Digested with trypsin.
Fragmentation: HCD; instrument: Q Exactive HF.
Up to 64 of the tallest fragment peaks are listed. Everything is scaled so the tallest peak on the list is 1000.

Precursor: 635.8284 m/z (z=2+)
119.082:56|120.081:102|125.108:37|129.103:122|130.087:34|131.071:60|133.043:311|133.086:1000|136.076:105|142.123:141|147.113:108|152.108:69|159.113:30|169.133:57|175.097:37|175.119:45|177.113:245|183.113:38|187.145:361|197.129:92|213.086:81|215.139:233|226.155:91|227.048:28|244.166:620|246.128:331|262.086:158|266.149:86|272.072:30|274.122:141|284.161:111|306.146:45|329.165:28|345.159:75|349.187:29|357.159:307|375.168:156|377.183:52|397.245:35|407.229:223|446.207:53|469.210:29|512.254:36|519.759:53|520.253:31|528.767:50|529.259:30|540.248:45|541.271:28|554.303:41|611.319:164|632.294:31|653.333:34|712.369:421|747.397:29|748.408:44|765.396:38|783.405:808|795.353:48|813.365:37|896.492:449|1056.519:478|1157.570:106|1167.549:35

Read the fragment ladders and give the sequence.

A neutral mass of 1269.642 Da follows from the precursor at m/z 635.8284 with charge 2+.

From the C-terminus, the y series, with water plus one proton (19.018) as its origin:
y1 147.113: +128.095 = K
y2 244.166: +97.053 = P
y3 407.229: +163.063 = Y
y4 554.303: +147.074 = F
y5 611.319: +57.016 = G
y6 712.369: +101.050 = T
y7 783.405: +71.036 = A
y8 896.492: +113.087 = L/I
y9 1056.519: +160.027 = C(+57.02)
y10 1157.570: +101.051 = T
What is left from the last y ion to MH+: 113.08 = L/I

b series | from N-terminus | start H+ (1.007):
b2 215.139: +214.132 = a gap, perhaps L/I + T
b3 375.168: +160.029 = C(+57.02)

Calculated mass 1269.643 Da; matched peptide LTC(cam)LATGFYPK. These steps cannot tell L from I.

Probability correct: 99%
Annotated peaks: {"y1": 147.11, "y2": 244.17, "y3": 407.23, "y4": 554.30, "y5": 611.32, "y6": 712.37, "y7": 783.41, "y8": 896.49, "y9": 1056.52, "y9++": 528.77, "y10": 1157.57, "b2": 215.14, "b3": 375.17, "y1-H2O": 129.10, "y1-NH3": 130.09, "y2-H2O": 226.16, "y7-H2O": 765.40, "y9-H2O++": 519.76, "y9-NH3++": 520.25, "b2-H2O": 197.13, "b3-H2O": 357.16, "a2": 187.15, "int. C(cam)L-CO": 246.13, "int. TC(cam)": 262.09, "int. C(cam)L": 274.12, "int. TGF": 306.15, "int. C(cam)LA": 345.16, "int. ATGF": 377.18, "int. TC(cam)LA": 446.21, "int. TGFY": 469.21, "immonium F": 120.08, "immonium C(cam)": 133.04, "immonium Y": 136.08}